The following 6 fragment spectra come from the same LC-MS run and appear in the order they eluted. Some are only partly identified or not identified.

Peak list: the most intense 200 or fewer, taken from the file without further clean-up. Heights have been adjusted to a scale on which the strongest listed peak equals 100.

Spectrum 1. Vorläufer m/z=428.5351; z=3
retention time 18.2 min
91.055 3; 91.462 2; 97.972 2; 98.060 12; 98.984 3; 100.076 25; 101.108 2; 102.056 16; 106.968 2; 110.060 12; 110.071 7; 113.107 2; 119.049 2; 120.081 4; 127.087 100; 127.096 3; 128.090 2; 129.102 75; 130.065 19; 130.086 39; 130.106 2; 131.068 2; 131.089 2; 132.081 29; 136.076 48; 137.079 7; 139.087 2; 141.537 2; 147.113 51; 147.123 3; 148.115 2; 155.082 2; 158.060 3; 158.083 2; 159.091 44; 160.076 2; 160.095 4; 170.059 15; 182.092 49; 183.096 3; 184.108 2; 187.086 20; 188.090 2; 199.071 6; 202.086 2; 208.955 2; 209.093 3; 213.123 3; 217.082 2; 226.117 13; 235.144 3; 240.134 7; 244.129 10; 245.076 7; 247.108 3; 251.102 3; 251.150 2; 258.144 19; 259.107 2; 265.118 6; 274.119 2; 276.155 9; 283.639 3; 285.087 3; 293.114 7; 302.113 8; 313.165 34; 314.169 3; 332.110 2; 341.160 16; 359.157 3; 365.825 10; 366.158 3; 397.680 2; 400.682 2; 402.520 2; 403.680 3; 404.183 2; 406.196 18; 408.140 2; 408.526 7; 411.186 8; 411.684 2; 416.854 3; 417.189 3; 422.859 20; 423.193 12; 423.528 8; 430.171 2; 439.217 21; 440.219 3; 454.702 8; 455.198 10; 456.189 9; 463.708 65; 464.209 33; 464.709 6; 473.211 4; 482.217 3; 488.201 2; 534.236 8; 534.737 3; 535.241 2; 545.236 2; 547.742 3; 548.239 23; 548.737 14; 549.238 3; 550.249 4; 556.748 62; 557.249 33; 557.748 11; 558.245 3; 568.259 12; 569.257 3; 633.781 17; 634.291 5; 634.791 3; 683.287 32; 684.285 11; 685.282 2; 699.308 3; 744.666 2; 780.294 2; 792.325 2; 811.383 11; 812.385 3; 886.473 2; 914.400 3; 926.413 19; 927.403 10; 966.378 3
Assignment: (+43.01)-KWDKDEYEK (prob. 99%)
PTMs: carbamylation on the N-terminus
Monoisotopic mass: 1282.5830 Da
Protein's organism: Homo sapiens
Peak annotations: 101.108 [imm(K)] | 102.056 [imm(E)] | 129.102 [y1-H2O] | 130.086 [y1-NH3] | 130.106 [y1-H2O 13C] | 131.089 [y1-NH3 13C] | 136.076 [imm(Y)] | 137.079 [imm(Y) 13C] | 147.113 [y1] | 148.115 [y1 13C] | 159.091 [imm(W)] | 160.095 [imm(W) 13C] | 217.082 [int. DE-CO] | 244.129 [int. DK] | 245.076 [int. DE] | 258.144 [y2-H2O] | 265.118 [int. EY-CO] | 274.119 [int. WD-CO] | 276.155 [y2] | 293.114 [int. EY] | 302.113 [int. WD] | 341.160 [b2-NH3] | 359.157 [int. DKD] | 397.680 [y6-NH3++] | 406.196 [y6++] | 408.140 [int. DEY] | 422.859 [parent-NH3+++] | 423.193 [parent-NH3+++ 13C] | 423.528 [parent-NH3+++ 13C2] | 439.217 [y3] | 440.219 [y3 13C] | 454.702 [y7-H2O++] | 455.198 [b3-H2O] | 456.189 [b3-NH3] | 463.708 [y7++] | 464.209 [y7++ 13C] | 464.709 [y7++ 13C2] | 473.211 [b3] | 488.201 [int. DKDE] | 545.236 [int. WDKD] | 547.742 [y8-H2O++] | 548.239 [y8-NH3++] | 548.737 [y8-NH3++ 13C] | 549.238 [y8-NH3++ 13C2] | 550.249 [y4-H2O] | 556.748 [y8++] | 557.249 [y8++ 13C] | 557.748 [y8++ 13C2] | 558.245 [y8++ 13C3] | 568.259 [y4] | 569.257 [y4 13C] | 683.287 [y5] | 684.285 [y5 13C] | 685.282 [y5 13C2] | 699.308 [b5-NH3] | 811.383 [y6] | 812.385 [y6 13C] | 926.413 [y7]

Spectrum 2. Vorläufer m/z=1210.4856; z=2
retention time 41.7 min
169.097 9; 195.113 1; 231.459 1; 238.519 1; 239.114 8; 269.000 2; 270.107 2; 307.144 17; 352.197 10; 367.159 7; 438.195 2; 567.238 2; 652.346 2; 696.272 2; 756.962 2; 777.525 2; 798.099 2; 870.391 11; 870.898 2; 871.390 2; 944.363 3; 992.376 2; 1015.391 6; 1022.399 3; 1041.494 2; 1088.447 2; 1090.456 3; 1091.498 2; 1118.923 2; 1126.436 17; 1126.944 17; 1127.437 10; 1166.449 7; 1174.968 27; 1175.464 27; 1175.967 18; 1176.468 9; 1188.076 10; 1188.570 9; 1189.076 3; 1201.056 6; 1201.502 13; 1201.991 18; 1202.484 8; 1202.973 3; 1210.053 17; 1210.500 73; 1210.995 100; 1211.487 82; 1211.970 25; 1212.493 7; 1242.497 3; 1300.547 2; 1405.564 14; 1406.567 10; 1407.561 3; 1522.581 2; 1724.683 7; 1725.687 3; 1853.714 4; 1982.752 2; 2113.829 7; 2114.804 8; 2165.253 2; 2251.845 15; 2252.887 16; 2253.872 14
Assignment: APPGDEEGFDYNEEERYDC(+57.02)K (prob. 90%)
PTMs: carbamidomethylation on C19
Monoisotopic mass: 2418.9546 Da
Protein's organism: Homo sapiens
Peak annotations: 169.097 [b2] | 195.113 [int. PP] | 270.107 [int. PGD] | 307.144 [y2] | 367.159 [int. PPGD] | 438.195 [b5] | 567.238 [b6] | 696.272 [b7] | 870.391 [y6] | 871.390 [y6 13C] | 1015.391 [b10] | 1126.436 [y18++] | 1126.944 [y18++ 13C] | 1127.437 [y18++ 13C2] | 1166.449 [y19-NH3++] | 1174.968 [y19++] | 1175.464 [y19++ 13C] | 1175.967 [y19++ 13C2] | 1176.468 [y19++ 13C3] | 1201.502 [parent-H2O++] | 1242.497 [y9] | 1405.564 [y10] | 1406.567 [y10 13C] | 1407.561 [y10 13C2] | 1724.683 [y13] | 1725.687 [y13 13C] | 1853.714 [y14] | 1982.752 [y15] | 2113.829 [b18] | 2251.845 [y18]

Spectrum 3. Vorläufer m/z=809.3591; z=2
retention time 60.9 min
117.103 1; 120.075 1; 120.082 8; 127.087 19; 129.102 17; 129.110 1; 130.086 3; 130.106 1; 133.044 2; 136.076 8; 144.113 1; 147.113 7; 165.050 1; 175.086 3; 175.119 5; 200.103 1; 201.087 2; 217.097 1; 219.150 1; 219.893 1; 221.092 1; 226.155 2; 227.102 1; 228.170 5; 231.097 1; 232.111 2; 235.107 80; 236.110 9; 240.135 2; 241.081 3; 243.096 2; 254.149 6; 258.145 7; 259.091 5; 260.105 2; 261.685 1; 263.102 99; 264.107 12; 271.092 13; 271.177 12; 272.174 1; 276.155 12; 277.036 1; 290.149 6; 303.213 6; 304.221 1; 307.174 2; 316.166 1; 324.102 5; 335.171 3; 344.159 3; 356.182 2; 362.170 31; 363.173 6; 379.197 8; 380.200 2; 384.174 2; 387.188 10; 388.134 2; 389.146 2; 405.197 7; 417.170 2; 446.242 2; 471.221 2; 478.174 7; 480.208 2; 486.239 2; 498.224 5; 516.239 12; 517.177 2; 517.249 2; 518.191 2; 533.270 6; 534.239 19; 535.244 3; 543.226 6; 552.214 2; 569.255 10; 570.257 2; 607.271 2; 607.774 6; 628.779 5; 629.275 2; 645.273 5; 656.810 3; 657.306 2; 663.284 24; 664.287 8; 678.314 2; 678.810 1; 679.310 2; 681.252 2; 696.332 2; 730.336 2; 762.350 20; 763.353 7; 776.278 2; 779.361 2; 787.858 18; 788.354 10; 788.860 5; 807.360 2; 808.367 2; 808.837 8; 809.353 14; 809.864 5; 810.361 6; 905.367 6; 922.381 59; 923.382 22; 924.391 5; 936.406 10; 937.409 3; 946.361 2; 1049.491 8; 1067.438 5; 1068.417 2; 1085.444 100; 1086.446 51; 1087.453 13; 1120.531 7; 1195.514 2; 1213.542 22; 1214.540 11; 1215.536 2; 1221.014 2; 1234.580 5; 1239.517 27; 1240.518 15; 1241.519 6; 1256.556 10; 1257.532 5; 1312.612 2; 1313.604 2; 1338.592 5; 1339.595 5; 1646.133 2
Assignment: DFVK(+43.01)YC(+57.02)VEEEEK (prob. 75%); alternatively (+43.01)-DFVKYC(+57.02)VEEEEK (prob. 25%)
Positional isomers that this scan does not fully resolve.
Protein's organism: Homo sapiens
Peak annotations for the first candidate: 120.082 [imm(F)] | 129.102 [y1-H2O] | 130.086 [y1-NH3] | 130.106 [y1-H2O 13C] | 133.044 [imm(C(cam))] | 136.076 [imm(Y)] | 147.113 [y1] | 231.097 [int. EE-CO] | 232.111 [int. C(+57.02)V-CO] | 235.107 [a2] | 236.110 [a2 13C] | 241.081 [int. EE-H2O] | 258.145 [y2-H2O] | 259.091 [int. EE] | 260.105 [int. C(+57.02)V] | 263.102 [b2] | 264.107 [b2 13C] | 271.177 [int. VK(+43.01)] | 276.155 [y2] | 307.174 [int. K(+43.01)Y-CO] | 324.102 [int. YC(+57.02)] | 335.171 [int. K(+43.01)Y] | 344.159 [b3-H2O] | 362.170 [b3] | 363.173 [b3 13C] | 387.188 [y3-H2O] | 388.134 [int. EEE] | 389.146 [int. C(+57.02)VE] | 405.197 [y3] | 516.239 [b4-NH3] | 517.177 [int. EEEE] | 518.191 [int. C(+57.02)VEE] | 533.270 [b4] | 534.239 [y4] | 535.244 [y4 13C] | 543.226 [y8++] | 552.214 [int. YC(+57.02)VE] | 628.779 [y9++] | 629.275 [y9++ 13C] | 645.273 [y5-H2O] | 663.284 [y5] | 664.287 [y5 13C] | 678.314 [y10++] | 678.810 [y10++ 13C] | 679.310 [b5-NH3] | 696.332 [b5] | 762.350 [y6] | 763.353 [y6 13C] | 809.353 [parent++] | 922.381 [y7] | 923.382 [y7 13C] | 924.391 [y7 13C2] | 1067.438 [b8-NH3] | 1068.417 [y8-NH3] | 1085.444 [y8] | 1086.446 [y8 13C] | 1087.453 [y8 13C2] | 1195.514 [b9-H2O] | 1239.517 [y9-NH3] | 1240.518 [y9-NH3 13C] | 1241.519 [y9-NH3 13C2] | 1256.556 [y9] | 1338.592 [y10-NH3] | 1339.595 [y10-NH3 13C]

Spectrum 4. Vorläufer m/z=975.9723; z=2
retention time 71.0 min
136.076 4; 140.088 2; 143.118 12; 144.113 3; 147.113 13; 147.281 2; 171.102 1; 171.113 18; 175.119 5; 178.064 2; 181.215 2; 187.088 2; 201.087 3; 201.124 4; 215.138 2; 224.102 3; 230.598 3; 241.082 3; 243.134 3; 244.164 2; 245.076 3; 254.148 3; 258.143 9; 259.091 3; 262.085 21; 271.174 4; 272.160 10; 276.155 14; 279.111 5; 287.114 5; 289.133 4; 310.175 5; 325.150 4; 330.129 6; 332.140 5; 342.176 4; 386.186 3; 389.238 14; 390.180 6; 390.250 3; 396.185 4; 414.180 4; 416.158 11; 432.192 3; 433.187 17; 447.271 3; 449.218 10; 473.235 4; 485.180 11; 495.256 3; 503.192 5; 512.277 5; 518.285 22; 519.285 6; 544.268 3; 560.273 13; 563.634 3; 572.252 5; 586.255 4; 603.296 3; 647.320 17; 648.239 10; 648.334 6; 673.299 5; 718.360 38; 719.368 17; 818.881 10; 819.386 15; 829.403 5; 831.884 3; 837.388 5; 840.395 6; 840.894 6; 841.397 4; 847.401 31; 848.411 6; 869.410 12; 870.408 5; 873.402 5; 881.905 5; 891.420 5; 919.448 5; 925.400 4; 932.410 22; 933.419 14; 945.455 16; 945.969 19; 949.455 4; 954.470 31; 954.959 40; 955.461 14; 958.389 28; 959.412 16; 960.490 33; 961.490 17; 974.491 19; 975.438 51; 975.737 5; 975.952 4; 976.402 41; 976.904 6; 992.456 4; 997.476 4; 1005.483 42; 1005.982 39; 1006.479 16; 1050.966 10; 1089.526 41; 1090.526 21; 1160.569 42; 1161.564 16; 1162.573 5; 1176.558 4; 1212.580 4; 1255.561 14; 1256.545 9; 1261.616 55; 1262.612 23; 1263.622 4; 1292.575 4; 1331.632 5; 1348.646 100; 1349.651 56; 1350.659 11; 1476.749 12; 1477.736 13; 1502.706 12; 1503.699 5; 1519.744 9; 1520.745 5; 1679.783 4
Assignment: AVTC(+57.02)K(+43.01)STAELEAEELEK (prob. 99%)
PTMs: carbamidomethylation on C4 and carbamylation on K5
Monoisotopic mass: 1949.9252 Da
Protein's organism: Homo sapiens
Peak annotations: 143.118 [a2] | 147.113 [y1] | 171.113 [b2] | 201.087 [int. AE] | 201.124 [int. VT] | 215.138 [int. EL-CO] | 241.082 [int. EE-H2O] | 243.134 [int. EL] | 244.164 [a3] | 254.148 [b3-H2O] | 258.143 [y2-H2O] | 259.091 [int. EE] | 262.085 [int. TC(+57.02)] | 272.160 [b3] | 276.155 [y2] | 330.129 [int. EAE] | 332.140 [int. C(+57.02)K(+43.01)] | 389.238 [y3] | 414.180 [b4-H2O] | 432.192 [b4] | 433.187 [int. TC(+57.02)K(+43.01)] | 518.285 [y4] | 519.285 [y4 13C] | 603.296 [b5] | 647.320 [y5] | 673.299 [b6-NH3] | 718.360 [y6] | 719.368 [y6 13C] | 829.403 [y7-H2O] | 831.884 [y14-NH3++] | 840.395 [y14++] | 840.894 [y14++ 13C] | 841.397 [y14++ 13C2] | 847.401 [y7] | 848.411 [y7 13C] | 881.905 [y15-H2O++] | 960.490 [y8] | 961.490 [y8 13C] | 1089.526 [y9] | 1090.526 [y9 13C] | 1160.569 [y10] | 1161.564 [y10 13C] | 1162.573 [y10 13C2] | 1261.616 [y11] | 1262.612 [y11 13C] | 1263.622 [y11 13C2] | 1331.632 [y12-NH3] | 1348.646 [y12] | 1349.651 [y12 13C] | 1350.659 [y12 13C2] | 1502.706 [y13-NH3] | 1503.699 [y13-NH3 13C] | 1519.744 [y13] | 1520.745 [y13 13C] | 1679.783 [y14]

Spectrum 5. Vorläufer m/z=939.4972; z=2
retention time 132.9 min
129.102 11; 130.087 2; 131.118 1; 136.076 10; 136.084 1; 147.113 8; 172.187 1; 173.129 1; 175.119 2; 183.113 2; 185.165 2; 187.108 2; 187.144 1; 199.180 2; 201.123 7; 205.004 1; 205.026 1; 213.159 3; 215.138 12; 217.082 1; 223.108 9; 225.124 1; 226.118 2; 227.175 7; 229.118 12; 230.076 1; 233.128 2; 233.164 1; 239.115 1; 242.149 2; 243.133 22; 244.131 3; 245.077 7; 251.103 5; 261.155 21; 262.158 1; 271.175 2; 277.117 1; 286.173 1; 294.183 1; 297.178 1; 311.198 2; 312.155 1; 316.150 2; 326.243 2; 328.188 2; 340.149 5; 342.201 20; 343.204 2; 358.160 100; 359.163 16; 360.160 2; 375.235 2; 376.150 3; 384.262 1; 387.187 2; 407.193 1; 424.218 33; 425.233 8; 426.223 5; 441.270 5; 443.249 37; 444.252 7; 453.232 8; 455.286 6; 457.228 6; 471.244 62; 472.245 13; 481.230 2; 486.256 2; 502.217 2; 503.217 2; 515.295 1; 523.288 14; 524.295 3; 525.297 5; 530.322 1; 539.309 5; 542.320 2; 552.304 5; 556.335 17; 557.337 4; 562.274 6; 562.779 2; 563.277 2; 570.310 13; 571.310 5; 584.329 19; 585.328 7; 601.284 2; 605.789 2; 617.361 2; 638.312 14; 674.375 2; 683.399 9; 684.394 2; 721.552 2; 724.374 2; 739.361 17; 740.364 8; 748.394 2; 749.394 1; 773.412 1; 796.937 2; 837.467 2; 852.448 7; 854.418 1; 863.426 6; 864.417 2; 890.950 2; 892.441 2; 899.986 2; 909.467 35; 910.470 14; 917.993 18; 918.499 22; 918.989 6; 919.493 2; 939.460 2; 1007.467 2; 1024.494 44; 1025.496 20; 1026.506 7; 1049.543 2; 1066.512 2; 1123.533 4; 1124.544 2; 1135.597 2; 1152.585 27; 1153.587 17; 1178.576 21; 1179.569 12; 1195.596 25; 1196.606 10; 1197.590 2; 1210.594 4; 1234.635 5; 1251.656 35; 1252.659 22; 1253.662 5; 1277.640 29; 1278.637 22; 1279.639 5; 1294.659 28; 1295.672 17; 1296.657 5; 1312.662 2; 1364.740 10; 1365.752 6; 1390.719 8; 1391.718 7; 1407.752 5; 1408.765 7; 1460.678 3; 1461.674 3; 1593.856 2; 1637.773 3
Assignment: LEDLIVK(+43.01)DGLTDVYNK (prob. 99%)
PTMs: carbamylation on K7
Monoisotopic mass: 1876.9782 Da
Protein's organism: Homo sapiens
Peak annotations: 129.102 [y1-H2O] | 130.087 [y1-NH3] | 136.076 [imm(Y)] | 147.113 [y1] | 185.165 [int. IV-CO] | 199.180 [int. LI-CO] | 201.123 [int. DL-CO] | 213.159 [int. IV] | 215.138 [a2] | 217.082 [int. TD] | 225.124 [b2-H2O] | 227.175 [int. LI] | 229.118 [int. DL] | 243.133 [b2] | 244.131 [y2-NH3] | 245.077 [int. ED] | 261.155 [y2] | 262.158 [y2 13C] | 271.175 [int. VK(+43.01)] | 316.150 [int. TDV] | 326.243 [int. LIV] | 340.149 [b3-H2O] | 342.201 [int. DLI] | 343.204 [int. DLI 13C] | 358.160 [b3] | 359.163 [b3 13C] | 384.262 [int. IVK(+43.01)] | 387.187 [int. DGLT] | 407.193 [y3-NH3] | 424.218 [y3] | 441.270 [int. DLIV] | 443.249 [a4] | 444.252 [a4 13C] | 453.232 [b4-H2O] | 471.244 [b4] | 472.245 [b4 13C] | 523.288 [y4] | 524.295 [y4 13C] | 556.335 [a5] | 557.337 [a5 13C] | 584.329 [b5] | 585.328 [b5 13C] | 638.312 [y5] | 683.399 [b6] | 739.361 [y6] | 740.364 [y6 13C] | 837.467 [b7-NH3] | 852.448 [y7] | 892.441 [y8-NH3] | 909.467 [y8] | 910.470 [y8 13C] | 1007.467 [y9-NH3] | 1024.494 [y9] | 1025.496 [y9 13C] | 1026.506 [y9 13C2] | 1178.576 [y10-NH3] | 1195.596 [y10] | 1196.606 [y10 13C] | 1277.640 [y11-NH3] | 1278.637 [y11-NH3 13C] | 1279.639 [y11-NH3 13C2] | 1294.659 [y11] | 1295.672 [y11 13C] | 1390.719 [y12-NH3] | 1391.718 [y12-NH3 13C] | 1407.752 [y12] | 1408.765 [y12 13C]

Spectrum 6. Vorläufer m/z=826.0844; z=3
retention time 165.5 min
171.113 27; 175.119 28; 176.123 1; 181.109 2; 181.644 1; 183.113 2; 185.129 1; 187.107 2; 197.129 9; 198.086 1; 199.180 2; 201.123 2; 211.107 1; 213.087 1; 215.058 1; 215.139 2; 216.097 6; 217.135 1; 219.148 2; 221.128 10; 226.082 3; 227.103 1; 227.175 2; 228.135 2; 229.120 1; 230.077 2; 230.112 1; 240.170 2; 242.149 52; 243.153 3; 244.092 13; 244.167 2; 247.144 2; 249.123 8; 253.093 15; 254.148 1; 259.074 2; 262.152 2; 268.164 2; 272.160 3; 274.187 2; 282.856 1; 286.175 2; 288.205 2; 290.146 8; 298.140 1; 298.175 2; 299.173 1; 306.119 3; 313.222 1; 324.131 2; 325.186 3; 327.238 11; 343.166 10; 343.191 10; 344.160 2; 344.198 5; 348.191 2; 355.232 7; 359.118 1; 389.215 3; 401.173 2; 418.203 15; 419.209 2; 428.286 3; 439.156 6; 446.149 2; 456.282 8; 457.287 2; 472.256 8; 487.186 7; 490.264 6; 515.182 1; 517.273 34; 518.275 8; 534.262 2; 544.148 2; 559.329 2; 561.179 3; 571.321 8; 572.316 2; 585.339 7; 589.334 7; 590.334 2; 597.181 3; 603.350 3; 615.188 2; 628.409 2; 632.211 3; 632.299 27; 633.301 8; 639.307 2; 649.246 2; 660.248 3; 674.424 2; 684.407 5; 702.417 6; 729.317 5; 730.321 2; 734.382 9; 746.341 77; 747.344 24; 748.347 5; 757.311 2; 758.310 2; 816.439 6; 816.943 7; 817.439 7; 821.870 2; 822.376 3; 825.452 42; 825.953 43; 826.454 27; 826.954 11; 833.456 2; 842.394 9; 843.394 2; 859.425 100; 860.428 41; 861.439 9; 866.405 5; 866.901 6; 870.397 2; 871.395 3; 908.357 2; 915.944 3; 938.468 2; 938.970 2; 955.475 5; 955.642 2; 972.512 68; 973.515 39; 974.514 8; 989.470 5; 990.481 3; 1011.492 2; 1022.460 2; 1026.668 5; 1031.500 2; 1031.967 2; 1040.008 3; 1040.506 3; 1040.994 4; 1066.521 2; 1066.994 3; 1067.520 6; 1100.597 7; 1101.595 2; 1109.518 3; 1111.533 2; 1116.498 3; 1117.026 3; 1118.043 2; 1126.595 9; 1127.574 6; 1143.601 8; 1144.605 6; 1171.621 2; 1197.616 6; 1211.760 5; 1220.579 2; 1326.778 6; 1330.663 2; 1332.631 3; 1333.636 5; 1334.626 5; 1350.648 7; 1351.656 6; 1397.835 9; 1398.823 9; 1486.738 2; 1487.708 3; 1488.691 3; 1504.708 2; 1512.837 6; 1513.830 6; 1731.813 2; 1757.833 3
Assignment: GLAITFVSDENDAK(+43.01)ILNDVQDR (prob. 99%)
PTMs: carbamylation on K14
Monoisotopic mass: 2475.2241 Da
Peak annotations: 171.113 [b2] | 175.119 [y1] | 176.123 [y1 13C] | 185.129 [int. LA] | 187.107 [int. VS] | 197.129 [int. IT-H2O] | 199.180 [int. IL-CO] | 215.139 [int. IT] | 216.097 [int. EN-CO] | 219.148 [int. FV-CO] | 221.128 [int. TF-CO] | 226.082 [int. EN-H2O] | 227.175 [int. IL] | 228.135 [int. LN] | 230.077 [int. ND] | 242.149 [b3] | 243.153 [b3 13C] | 244.092 [int. EN] | 247.144 [int. FV] | 249.123 [int. TF] | 268.164 [int. AIT-H2O] | 286.175 [int. AIT] | 290.146 [y2] | 327.238 [a4] | 348.191 [int. TFV] | 355.232 [b4] | 359.118 [int. DEN] | 401.173 [y3-NH3] | 418.203 [y3] | 419.209 [y3 13C] | 428.286 [a5] | 446.149 [int. SDEN] | 456.282 [b5] | 457.287 [b5 13C] | 517.273 [y4] | 518.275 [y4 13C] | 572.316 [y9++] | 585.339 [b6-H2O] | 603.350 [b6] | 632.299 [y5] | 633.301 [y5 13C] | 674.424 [a7] | 684.407 [b7-H2O] | 702.417 [b7] | 729.317 [y6-NH3] | 730.321 [y6-NH3 13C] | 746.341 [y6] | 747.344 [y6 13C] | 748.347 [y6 13C2] | 842.394 [y7-NH3] | 843.394 [y7-NH3 13C] | 859.425 [y7] | 860.428 [y7 13C] | 861.439 [y7 13C2] | 955.475 [y8-NH3] | 972.512 [y8] | 973.515 [y8 13C] | 974.514 [y8 13C2] | 1118.043 [y19++] | 1126.595 [y9-NH3] | 1143.601 [y9] | 1144.605 [y9 13C] | 1197.616 [y10-NH3] | 1333.636 [b13] | 1487.708 [b14-NH3]

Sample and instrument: The biological material was derived from Homo sapiens. The sample: strain: LoVo. Digestion: trypsin. The experiment used HCD for fragmentation.